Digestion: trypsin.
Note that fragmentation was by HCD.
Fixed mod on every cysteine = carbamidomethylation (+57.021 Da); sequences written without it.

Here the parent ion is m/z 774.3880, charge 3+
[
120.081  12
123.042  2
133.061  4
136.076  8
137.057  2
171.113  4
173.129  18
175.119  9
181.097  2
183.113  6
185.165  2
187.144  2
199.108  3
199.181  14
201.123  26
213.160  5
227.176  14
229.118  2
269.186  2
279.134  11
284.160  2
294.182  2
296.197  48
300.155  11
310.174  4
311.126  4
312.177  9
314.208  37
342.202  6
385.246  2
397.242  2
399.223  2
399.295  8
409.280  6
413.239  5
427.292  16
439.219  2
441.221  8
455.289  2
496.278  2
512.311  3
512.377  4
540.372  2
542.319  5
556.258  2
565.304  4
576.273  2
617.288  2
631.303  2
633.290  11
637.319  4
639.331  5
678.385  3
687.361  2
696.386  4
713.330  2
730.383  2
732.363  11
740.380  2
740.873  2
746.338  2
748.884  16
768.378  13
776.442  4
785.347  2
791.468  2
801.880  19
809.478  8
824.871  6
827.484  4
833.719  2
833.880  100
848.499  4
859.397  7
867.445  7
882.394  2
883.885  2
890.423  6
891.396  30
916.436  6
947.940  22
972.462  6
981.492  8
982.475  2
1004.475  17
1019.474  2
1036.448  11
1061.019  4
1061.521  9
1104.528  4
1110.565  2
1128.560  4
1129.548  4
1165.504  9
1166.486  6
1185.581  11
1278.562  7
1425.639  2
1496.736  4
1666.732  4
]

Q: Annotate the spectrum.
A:
m/z 120.081: immonium F
m/z 173.129: a2+
m/z 175.119: y1+
m/z 183.113: b2-H2O+
m/z 199.181: int LL-CO
m/z 201.123: b2+
m/z 227.176: int LL
m/z 229.118: int LD
m/z 296.197: b3-H2O+
m/z 312.177: y2+
m/z 314.208: b3+
m/z 342.202: int LLD
m/z 399.295: a4+
m/z 409.280: b4-H2O+
m/z 427.292: b4+
m/z 441.221: y3+
m/z 455.289: int LLLD
m/z 512.377: a5+
m/z 540.372: b5+
m/z 687.361: y5+
m/z 713.330: y11++
m/z 768.378: p-H2O+++
m/z 785.347: y13++
m/z 791.468: b8-H2O+
m/z 801.880: y14-CH4SO++
m/z 809.478: b8+
m/z 824.871: y14-H2O++
m/z 833.880: y14++
m/z 859.397: y15-CH4SO++
m/z 882.394: y15-H2O++
m/z 891.396: y15++
m/z 947.940: y16++
m/z 1004.475: y17++
m/z 1036.448: y8+
m/z 1061.019: y18++
m/z 1061.521: y18++ isotope
m/z 1104.528: y19++
m/z 1165.504: y9+
m/z 1278.562: y10+
m/z 1425.639: y11+
m/z 1666.732: y14+

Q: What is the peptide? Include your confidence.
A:
#1 ISLLLDPGSFLESDM(ox)FVEHR [secure, 99%]
Probable second peptide in the scan: LGEIVTTIPTIGFNVETVEYK (3+), giving b2+ 171.113, b3+ 300.155, y2+ 310.174, b4+ 413.239, y3+ 439.219, b5+ 512.311, y5+ 639.331, b8+ 827.484, y7+ 867.445, y8+ 981.492, y9+ 1128.560, y10+ 1185.581